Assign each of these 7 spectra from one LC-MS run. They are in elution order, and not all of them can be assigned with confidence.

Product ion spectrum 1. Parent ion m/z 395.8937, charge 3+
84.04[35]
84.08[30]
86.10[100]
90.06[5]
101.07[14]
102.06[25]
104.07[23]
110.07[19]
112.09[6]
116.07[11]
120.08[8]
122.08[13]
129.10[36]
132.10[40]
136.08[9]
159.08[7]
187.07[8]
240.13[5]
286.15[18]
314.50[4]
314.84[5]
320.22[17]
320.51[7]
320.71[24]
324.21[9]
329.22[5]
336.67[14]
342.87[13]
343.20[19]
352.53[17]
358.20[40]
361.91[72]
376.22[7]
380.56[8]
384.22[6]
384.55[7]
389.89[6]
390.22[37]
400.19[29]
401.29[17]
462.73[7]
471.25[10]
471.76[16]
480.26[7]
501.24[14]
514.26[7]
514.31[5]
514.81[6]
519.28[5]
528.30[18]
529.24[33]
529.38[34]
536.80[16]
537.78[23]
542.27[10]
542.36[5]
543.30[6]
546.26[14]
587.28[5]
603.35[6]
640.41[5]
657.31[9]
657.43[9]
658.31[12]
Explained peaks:
132.10	y1
401.29	y3
529.38	y4
329.22	y5^2+
286.15	b2
400.19	b3
529.24	b4
471.25	b7^2+
640.41	y5-NH3
320.71	y5-NH3^2+
462.73	b7-NH3^2+
519.28	b8-NH3^2+
501.24	a4
389.89	precursor-H2O^3+
390.22	precursor-NH3^3+
84.04	immonium E-H2O
84.08	immonium K-NH3
86.10	immonium L/I
101.07	immonium Q
102.06	immonium E
112.09	immonium R-NH3
Peptide candidates: {"RENEQKRIL": "99%"}
Mods: none
Source protein: Beta-catenin-like protein 1 (CTNNBL1, Q8WYA6)

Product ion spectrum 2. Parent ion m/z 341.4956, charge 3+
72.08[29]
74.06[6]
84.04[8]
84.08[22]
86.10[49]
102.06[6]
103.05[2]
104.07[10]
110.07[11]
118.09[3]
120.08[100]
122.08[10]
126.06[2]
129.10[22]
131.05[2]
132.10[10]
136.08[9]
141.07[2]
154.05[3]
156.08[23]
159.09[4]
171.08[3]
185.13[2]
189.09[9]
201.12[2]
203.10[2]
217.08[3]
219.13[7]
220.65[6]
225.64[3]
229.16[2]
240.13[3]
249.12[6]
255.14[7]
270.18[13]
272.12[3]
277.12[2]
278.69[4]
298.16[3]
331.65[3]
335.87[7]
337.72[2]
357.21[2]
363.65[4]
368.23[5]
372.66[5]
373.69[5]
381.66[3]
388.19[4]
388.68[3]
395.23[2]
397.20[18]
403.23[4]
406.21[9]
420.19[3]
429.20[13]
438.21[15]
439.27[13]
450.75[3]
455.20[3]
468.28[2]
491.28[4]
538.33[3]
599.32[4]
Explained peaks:
132.10	y1
219.13	y2
599.32	y5
373.69	y6^2+
438.21	y7^2+
277.12	b2
201.12	y2-H2O
406.21	y7-CH4SO^2+
429.20	y7-H2O^2+
249.12	a2
84.04	immonium E-H2O
86.10	immonium L/I
102.06	immonium E
110.07	immonium H
120.08	immonium F
Peptide candidates: {"FEM(ox)SRHSL": "99%"}
Mods: oxidation on M3
Source protein: HLA class II histocompatibility antigen gamma chain (CD74, P04233)

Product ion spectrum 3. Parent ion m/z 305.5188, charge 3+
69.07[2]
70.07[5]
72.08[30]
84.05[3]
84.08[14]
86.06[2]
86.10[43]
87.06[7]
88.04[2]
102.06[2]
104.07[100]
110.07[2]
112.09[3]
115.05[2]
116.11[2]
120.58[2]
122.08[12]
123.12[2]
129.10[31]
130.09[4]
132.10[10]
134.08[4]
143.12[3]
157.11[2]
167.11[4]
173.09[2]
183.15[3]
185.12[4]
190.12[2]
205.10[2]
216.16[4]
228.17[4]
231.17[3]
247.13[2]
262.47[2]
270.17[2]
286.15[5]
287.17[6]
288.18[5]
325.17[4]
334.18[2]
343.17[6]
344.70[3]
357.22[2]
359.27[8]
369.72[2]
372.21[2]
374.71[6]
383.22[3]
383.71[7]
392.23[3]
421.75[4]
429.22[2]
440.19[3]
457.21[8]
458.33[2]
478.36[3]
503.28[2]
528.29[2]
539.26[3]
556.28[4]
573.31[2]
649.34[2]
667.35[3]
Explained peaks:
132.10	y1
231.17	y2
359.27	y3
458.33	y4
286.15	b2
343.17	b3
457.21	b4
556.28	b5
392.23	b7^2+
440.19	b4-NH3
539.26	b5-NH3
667.35	b6-NH3
334.18	b6-NH3^2+
383.22	b7-H2O^2+
383.71	b7-NH3^2+
429.22	a4
528.29	a5
72.08	immonium V
84.05	immonium E-H2O
84.08	immonium K-NH3
86.10	immonium L/I
87.06	immonium N
102.06	immonium E
112.09	immonium R-NH3
Peptide candidates: {"REGNVKVL": "99%"}
Mods: none
Source protein: Ankyrin repeat and SOCS box protein 3 (ASB3, Q9Y575)

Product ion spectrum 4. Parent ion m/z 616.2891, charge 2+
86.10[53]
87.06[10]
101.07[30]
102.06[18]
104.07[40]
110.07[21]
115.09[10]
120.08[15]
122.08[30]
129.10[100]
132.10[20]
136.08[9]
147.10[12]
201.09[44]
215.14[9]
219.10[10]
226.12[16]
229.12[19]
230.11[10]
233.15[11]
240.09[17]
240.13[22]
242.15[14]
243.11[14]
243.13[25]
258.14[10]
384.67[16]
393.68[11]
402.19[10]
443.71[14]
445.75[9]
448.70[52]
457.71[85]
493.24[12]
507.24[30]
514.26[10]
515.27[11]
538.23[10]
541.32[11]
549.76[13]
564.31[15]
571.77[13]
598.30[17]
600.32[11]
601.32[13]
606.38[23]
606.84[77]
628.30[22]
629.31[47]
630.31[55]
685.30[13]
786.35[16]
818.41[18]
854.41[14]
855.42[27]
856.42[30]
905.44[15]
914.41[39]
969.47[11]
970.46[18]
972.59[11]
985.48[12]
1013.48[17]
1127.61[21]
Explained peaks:
219.10	y2
538.23	b4
685.30	b5
786.35	b6
393.68	b6^2+
914.41	b7
457.71	b7^2+
1013.48	b8
507.24	b8^2+
571.77	b9^2+
201.09	y2-H2O
384.67	b6-H2O^2+
448.70	b7-H2O^2+
985.48	a8
101.07	immonium Q
102.06	immonium E
110.07	immonium H
120.08	immonium F
Peptide candidates: {"REHDFTQVEA": "99%"}
Mods: none
Source protein: NLR family CARD domain-containing protein 3 (NLRC3, Q7RTR2)

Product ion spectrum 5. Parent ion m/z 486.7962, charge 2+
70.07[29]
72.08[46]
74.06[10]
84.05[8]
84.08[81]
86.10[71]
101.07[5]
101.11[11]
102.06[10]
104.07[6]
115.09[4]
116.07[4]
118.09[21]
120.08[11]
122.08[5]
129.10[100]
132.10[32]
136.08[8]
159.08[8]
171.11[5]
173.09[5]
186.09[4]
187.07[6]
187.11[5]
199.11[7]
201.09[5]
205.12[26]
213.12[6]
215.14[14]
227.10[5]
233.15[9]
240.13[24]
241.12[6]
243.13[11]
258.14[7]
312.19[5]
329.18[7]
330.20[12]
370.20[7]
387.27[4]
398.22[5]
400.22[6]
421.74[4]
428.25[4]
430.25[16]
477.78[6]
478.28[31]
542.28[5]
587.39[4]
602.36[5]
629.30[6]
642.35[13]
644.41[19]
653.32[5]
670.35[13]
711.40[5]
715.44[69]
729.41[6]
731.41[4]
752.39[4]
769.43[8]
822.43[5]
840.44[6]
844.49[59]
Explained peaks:
132.10	y1
387.27	y3
587.39	y5
644.41	y6
715.44	y7
844.49	y8
258.14	b2
329.18	b3
240.13	b2-H2O
241.12	b2-NH3
101.11	a1
478.28	precursor-NH3^2+
173.09	int. EA-CO
201.09	int. EA
72.08	immonium V
84.05	immonium E-H2O
84.08	immonium K-NH3
86.10	immonium L/I
102.06	immonium E
Peptide candidates: {"KEAGSIVRL": "95%"}
Mods: none

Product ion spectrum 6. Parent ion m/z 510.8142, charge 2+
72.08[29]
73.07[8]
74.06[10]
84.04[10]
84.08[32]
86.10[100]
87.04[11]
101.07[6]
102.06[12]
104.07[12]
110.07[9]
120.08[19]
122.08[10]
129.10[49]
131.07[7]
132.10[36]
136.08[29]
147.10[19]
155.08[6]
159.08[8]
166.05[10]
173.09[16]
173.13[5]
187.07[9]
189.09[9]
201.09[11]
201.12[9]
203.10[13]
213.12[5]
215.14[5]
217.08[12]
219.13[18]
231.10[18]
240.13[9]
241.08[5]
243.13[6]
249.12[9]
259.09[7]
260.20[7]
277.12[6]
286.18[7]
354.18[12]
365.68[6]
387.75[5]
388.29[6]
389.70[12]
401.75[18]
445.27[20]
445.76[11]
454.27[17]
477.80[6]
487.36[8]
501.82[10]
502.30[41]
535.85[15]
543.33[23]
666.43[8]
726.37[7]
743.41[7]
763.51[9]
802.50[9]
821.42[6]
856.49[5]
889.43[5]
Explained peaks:
132.10	y1
219.13	y2
802.50	b6
401.75	b6^2+
445.27	b7^2+
201.12	y2-H2O
240.13	b2-H2O
502.30	precursor-NH3^2+
84.04	immonium E-H2O
84.08	immonium K-NH3
86.10	immonium L/I
102.06	immonium E
120.08	immonium F
Peptide candidates: {"KERKFLSL": "70%"}

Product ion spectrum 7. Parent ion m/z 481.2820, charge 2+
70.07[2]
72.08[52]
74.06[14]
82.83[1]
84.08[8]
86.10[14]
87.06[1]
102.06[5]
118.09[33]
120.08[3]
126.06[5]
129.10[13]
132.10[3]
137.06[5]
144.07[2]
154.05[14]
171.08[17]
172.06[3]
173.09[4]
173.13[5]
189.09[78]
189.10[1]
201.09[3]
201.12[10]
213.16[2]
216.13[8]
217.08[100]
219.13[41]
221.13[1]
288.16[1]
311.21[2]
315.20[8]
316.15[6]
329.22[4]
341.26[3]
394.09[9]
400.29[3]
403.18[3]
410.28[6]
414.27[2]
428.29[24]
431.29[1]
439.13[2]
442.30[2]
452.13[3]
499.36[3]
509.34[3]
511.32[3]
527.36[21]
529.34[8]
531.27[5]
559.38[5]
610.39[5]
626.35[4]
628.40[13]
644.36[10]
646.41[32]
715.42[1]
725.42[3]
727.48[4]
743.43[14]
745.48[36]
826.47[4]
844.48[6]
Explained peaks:
118.09	y1
219.13	y2
431.29	y4
559.38	y5
646.41	y6
745.48	y7
217.08	b2
316.15	b3
403.18	b4
531.27	b5
644.36	b6
743.43	b7
844.48	b8
201.12	y2-H2O
628.40	y6-H2O
727.48	y7-H2O
626.35	b6-H2O
725.42	b7-H2O
826.47	b8-H2O
189.09	a2
288.16	a3
213.16	int. IV
216.13	int. SK
311.21	int. SKI-H2O
315.20	int. VSK
329.22	int. SKI
341.26	int. KIV
428.29	int. VSKI
442.30	int. KIVT
72.08	immonium V
74.06	immonium T
84.08	immonium K-NH3
86.10	immonium L/I
102.06	immonium E
Peptide candidates: {"SEVSKIVTV": "99%"}
Mods: none
Source protein: Shugoshin 2 (SGO2, Q562F6)

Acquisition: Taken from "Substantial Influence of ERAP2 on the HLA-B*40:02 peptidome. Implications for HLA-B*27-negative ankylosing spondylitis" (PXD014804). The sample under study is from Homo sapiens. The sample: strain: HMy2.C1R transfected with HLA-B*40:02; material: B lymphoblastoid cells; extract: HLA class I-bound peptides (W6/32 immunoaffinity, acid elution). Take into account that no protease digestion was applied to these peptides. Instrument: Q Exactive (fragmentation by HCD).